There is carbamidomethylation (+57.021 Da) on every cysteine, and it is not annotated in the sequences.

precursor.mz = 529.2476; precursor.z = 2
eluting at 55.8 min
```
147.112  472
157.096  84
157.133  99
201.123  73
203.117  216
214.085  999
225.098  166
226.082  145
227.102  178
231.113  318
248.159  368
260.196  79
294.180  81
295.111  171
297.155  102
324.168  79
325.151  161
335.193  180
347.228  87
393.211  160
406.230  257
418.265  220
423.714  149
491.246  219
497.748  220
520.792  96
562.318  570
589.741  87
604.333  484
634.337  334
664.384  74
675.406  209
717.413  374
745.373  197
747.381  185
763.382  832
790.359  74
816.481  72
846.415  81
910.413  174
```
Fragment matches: 147.112 -> y1, 201.123 -> y4-NH3^2, 231.113 -> b2-CH4SO, 260.196 -> y2, 295.111 -> b2, 347.228 -> y3, 418.265 -> y4, 634.337 -> y6, 745.373 -> y7-H2O, 763.382 -> y7, 846.415 -> y8-CH4SO, 910.413 -> y8
Candidates, best first:
1) FM[+15.9949]ETDASLK: 0.99
Molecular formula: C45H72N10O17S
Precursor mass error: +0.8 ppm
Share of listed intensity explained: 33%
Taxon: Bdellovibrio bacteriovorus

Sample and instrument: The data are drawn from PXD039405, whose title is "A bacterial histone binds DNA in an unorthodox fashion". Experimental condition: organism: Bdellovibrio bacteriovorus; material: cells; extract: whole cell extract; method: Q Exactive, HCD, 120 min gradient. The digest was prepared with trypsin. The experiment used HCD for fragmentation.